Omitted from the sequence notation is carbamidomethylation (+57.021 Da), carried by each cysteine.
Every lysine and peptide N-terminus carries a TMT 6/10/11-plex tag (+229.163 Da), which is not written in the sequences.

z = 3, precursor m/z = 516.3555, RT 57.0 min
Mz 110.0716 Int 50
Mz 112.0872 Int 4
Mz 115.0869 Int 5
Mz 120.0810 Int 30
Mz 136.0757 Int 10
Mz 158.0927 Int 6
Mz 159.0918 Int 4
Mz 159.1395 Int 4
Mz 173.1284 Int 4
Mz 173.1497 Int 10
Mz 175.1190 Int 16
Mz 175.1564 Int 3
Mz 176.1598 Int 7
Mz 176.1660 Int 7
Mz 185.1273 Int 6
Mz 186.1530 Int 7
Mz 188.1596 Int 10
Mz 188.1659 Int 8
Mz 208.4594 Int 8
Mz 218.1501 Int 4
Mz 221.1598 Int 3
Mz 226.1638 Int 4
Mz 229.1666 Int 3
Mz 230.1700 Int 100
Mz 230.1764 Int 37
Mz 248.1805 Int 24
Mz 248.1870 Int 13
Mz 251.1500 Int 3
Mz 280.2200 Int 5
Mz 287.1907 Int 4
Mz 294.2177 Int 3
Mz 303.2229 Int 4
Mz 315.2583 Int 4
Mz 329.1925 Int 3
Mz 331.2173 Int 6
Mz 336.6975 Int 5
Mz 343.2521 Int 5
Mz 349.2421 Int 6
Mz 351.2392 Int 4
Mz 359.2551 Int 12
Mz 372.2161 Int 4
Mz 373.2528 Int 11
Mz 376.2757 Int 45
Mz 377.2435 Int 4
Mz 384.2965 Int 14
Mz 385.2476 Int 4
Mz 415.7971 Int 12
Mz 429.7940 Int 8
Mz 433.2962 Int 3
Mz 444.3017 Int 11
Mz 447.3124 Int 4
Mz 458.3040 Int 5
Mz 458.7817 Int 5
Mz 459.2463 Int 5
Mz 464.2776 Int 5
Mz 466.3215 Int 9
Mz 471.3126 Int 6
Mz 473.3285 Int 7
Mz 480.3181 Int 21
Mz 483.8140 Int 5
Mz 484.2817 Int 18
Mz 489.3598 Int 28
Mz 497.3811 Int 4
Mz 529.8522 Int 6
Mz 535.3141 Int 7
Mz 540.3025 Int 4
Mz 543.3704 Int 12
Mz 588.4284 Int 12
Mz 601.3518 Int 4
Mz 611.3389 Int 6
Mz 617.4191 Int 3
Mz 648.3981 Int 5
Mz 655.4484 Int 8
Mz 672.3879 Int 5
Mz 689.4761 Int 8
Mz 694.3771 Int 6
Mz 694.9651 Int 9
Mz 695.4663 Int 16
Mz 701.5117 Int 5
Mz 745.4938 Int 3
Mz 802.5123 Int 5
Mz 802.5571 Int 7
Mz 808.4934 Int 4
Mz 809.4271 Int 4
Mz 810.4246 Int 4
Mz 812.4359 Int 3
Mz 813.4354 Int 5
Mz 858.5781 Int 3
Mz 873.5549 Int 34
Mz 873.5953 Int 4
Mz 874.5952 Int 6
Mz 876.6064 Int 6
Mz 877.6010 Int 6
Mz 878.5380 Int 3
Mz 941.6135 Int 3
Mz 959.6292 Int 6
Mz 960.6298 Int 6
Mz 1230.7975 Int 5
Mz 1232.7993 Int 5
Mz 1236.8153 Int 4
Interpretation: KGTLTVLK (confidence 0.99)
Modifications: only the fixed ones
Molecular formula: C63[13C]12H134N13[15N]3O17
Source protein: LIM domain and actin-binding protein 1 (LIMA1, Q9UHB6)
Residues: 66-73
Neutral mass: 1546.045 Da
Order not shown by the fragments: G2-T3
Ion assignments: 230.17 = intact tag | 294.22 = b1^2+ | 373.25 = b3^2+ | 376.28 = y1 | 429.79 = b4^2+ | 471.31 = b5-H2O^2+ | 480.32 = b5^2+ | 489.36 = y2 | 529.85 = b6^2+ | 588.43 = y3 | 689.48 = y4 | 745.49 = b3 | 802.56 = y5 | 858.58 = b4 | 941.61 = b5-H2O | 959.63 = b5 | 960.63 = y7

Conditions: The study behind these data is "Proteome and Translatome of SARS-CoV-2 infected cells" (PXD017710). Derived from Homo sapiens. Experimental condition: run type: fraction series; material: cells; fraction: 8. The digest was prepared with trypsin. For these measurements the instrument was Q Exactive HF and fragmentation was done by HCD.